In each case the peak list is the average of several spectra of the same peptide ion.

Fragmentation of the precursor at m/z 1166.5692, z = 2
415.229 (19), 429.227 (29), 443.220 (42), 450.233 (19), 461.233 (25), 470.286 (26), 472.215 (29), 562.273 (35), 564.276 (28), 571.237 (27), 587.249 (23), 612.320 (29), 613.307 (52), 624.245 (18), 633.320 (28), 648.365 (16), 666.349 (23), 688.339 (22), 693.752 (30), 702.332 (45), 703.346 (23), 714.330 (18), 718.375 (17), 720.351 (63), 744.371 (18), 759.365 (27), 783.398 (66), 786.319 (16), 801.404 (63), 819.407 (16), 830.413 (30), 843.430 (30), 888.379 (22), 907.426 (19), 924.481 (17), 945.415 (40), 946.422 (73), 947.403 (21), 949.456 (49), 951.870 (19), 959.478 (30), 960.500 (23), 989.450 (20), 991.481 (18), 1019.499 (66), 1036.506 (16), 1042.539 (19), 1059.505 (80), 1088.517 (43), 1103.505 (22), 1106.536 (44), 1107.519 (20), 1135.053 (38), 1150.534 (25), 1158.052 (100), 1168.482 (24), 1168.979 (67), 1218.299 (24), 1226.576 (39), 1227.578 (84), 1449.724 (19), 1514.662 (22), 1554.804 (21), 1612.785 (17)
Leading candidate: M(+15.99)LTVTASVEASPAIGQM(+15.99)YFQR, near certain, 99%
Matched intensity: 40%
Backbone bonds with an ion: 12 of 20
Marked peaks:
- 443.220: b4-H2O+
- 450.233: y3+
- 461.233: b4+
- 562.273: b5+
- 613.307: y4+
- 633.320: b6+
- 702.332: b7-H2O+
- 703.346: b7-H2O+ iso1
- 720.351: b7+
- 801.404: b8-H2O+
- 819.407: b8+
- 888.379: y6+
- 945.415: y7+
- 1019.499: b10+
- 1036.506: y19++
- 1042.539: b11-CH4SO+
- 1088.517: b11-H2O+
- 1106.536: b11+
- 1158.052: p-NH3++
- 1226.576: y10+
- 1554.804: b16-H2O+
- 1612.785: y14+

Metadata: The sample comes from Zea mays. Tandem mass spectra were obtained by CID.